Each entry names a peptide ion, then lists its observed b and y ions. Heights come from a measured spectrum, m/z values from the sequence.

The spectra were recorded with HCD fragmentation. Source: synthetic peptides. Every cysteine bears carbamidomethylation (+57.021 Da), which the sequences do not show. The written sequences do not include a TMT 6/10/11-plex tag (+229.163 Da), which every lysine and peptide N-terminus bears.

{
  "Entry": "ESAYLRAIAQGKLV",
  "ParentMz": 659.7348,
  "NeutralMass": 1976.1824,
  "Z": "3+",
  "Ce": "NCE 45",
  "MZ": [118.09, 231.17, 359.21, 446.24, 475.27, 510.79, 517.28, 567.33, 588.43, 602.85, 645.45, 666.88, 680.35, 695.39, 773.51, 793.43, 810.00, 844.55, 949.53, 957.63, 1028.67, 1204.69, 1389.77],
  "rel": [20, 170, 410, 280, 210, 40, 719, 50, 110, 40, 320, 70, 999, 80, 160, 260, 70, 300, 30, 80, 70, 40, 40],
  "annotation": ["y1", "y2", "b1", "b2", "b6++", "b7++", "b3", "b8++", "y3", "b9++", "y4", "b10++", "b4", "b11++", "y5", "b5", "y13++", "y6", "b6", "y7", "y8", "b9", "b11"]
}

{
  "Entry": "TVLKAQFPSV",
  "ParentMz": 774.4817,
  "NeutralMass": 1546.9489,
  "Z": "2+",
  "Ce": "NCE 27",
  "MZ": [302.17, 331.22, 430.29, 449.24, 486.34, 543.37, 550.37, 623.90, 672.43, 715.94, 900.63, 971.67, 1005.59, 1099.72, 1118.68, 1217.75, 1246.79],
  "rel": [160, 40, 50, 90, 30, 40, 260, 999, 40, 170, 30, 30, 40, 80, 30, 30, 80],
  "annotation": ["y3", "b1", "b2", "y4", "b5++", "b3", "b6++", "b7++", "b8++", "b9++", "b4", "b5", "y7", "b6", "y8", "y9", "b7"]
}

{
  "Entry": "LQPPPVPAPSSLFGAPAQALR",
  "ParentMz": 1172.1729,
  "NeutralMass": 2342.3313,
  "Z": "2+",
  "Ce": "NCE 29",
  "MZ": [175.12, 343.25, 471.31, 568.37, 655.39, 741.91, 839.97, 861.54, 888.49, 937.02, 1001.05, 1029.63, 1314.72, 1482.81, 1678.93, 1775.98, 1873.03],
  "rel": [32, 193, 999, 97, 64, 32, 32, 161, 258, 967, 32, 32, 97, 387, 97, 161, 483],
  "annotation": ["y1", "b1", "b2", "b3", "y6", "y15++", "y17++", "b6", "y18++", "y19++", "y20++", "b8", "y13", "y15", "y17", "y18", "y19"]
}

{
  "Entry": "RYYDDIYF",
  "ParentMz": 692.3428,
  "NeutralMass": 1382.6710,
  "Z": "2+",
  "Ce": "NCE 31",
  "MZ": [166.09, 329.15, 386.27, 414.22, 471.73, 528.27, 609.80, 827.42, 942.45, 1055.54, 1218.60],
  "rel": [60, 90, 10, 140, 999, 160, 160, 40, 370, 150, 40],
  "annotation": ["y1", "y2", "b1", "b4++", "b5++", "b6++", "b7++", "b4", "b5", "b6", "b7"]
}

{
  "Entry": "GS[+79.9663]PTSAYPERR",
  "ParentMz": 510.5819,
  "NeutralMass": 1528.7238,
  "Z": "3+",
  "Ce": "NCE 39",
  "MZ": [166.11, 175.12, 279.16, 287.19, 331.22, 360.69, 396.21, 439.73, 454.19, 460.26, 490.25, 538.78, 557.32, 720.38, 791.42, 878.45, 973.42, 979.50],
  "rel": [879, 999, 370, 160, 190, 200, 120, 130, 230, 50, 50, 529, 480, 80, 50, 50, 20, 30],
  "annotation": ["y2++", "y1", "y4++", "b1", "y2", "y5++", "y6++", "y7++", "b2", "y3", "y8++", "y9++", "y4", "y5", "y6", "y7", "b7", "y8"]
}

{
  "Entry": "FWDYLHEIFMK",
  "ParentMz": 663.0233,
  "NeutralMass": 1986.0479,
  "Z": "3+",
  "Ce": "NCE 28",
  "MZ": [376.28, 377.24, 507.32, 517.29, 546.28, 563.32, 610.80, 654.38, 667.34, 678.34, 740.88, 767.47, 806.40, 841.41, 896.51, 954.49, 1033.57, 1091.55, 1220.59],
  "rel": [210, 20, 290, 260, 460, 10, 999, 669, 310, 240, 120, 440, 30, 250, 380, 589, 60, 30, 10],
  "annotation": ["y1", "b1", "y2", "y6++", "b6++", "b2", "b7++", "y3", "b8++", "b3", "b9++", "y4", "b10++", "b4", "y5", "b5", "y6", "b6", "b7"]
}

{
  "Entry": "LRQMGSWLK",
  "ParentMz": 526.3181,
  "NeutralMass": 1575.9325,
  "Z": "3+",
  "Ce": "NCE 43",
  "MZ": [250.18, 314.21, 343.25, 376.28, 379.73, 408.24, 451.76, 489.36, 499.36, 544.80, 601.34, 617.85, 627.41, 675.44, 758.45, 762.47, 815.48, 819.49, 902.51, 950.53, 1078.59, 1088.59, 1201.67],
  "rel": [170, 90, 120, 999, 40, 60, 180, 819, 170, 140, 60, 10, 20, 160, 20, 70, 30, 110, 100, 40, 20, 70, 20],
  "annotation": ["b2++", "b3++", "b1", "y1", "b4++", "b5++", "b6++", "y2", "b2", "b7++", "b8++", "y8++", "b3", "y3", "b4", "y4", "b5", "y5", "b6", "y6", "y7", "b7", "b8"]
}

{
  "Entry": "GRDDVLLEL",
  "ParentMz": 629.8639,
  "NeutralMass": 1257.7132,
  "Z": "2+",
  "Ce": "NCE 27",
  "MZ": [132.10, 261.14, 337.18, 374.23, 386.71, 443.25, 499.80, 558.32, 564.32, 586.38, 673.35, 772.42, 885.50, 998.58, 1127.63],
  "rel": [30, 50, 280, 40, 90, 180, 400, 90, 999, 20, 60, 20, 40, 60, 10],
  "annotation": ["y1", "y2", "b4++", "y3", "b5++", "b6++", "b7++", "b3", "b8++", "y5", "b4", "b5", "b6", "b7", "b8"]
}